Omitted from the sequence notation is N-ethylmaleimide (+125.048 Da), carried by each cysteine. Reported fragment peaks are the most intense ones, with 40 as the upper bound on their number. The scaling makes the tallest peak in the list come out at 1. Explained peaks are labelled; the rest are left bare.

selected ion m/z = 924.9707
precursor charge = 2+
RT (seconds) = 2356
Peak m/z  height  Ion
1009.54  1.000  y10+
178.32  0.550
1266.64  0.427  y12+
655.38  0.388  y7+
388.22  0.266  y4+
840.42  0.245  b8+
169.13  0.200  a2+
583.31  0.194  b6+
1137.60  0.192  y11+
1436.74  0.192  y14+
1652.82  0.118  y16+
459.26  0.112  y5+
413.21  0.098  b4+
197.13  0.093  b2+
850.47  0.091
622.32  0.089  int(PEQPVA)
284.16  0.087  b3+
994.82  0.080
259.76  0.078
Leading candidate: PVSEGIEQPEQPVAGPSK 99%
Monoisotopic mass: 1847.9265 Da
Mass error: +0.2 ppm
Explained intensity: 82%
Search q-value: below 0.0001
Observed mass: 1847.927 Da

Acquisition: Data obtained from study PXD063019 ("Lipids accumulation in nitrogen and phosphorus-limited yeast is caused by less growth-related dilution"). The study covers Yarrowia lipolytica and Rhodotorula toruloides. The sample: strain: IFO0880; material: cells; method: label-free data-dependent acquisition, Orbitrap Fusion Lumos. Proteolysis: trypsin. The technique used to fragment the peptides was HCD.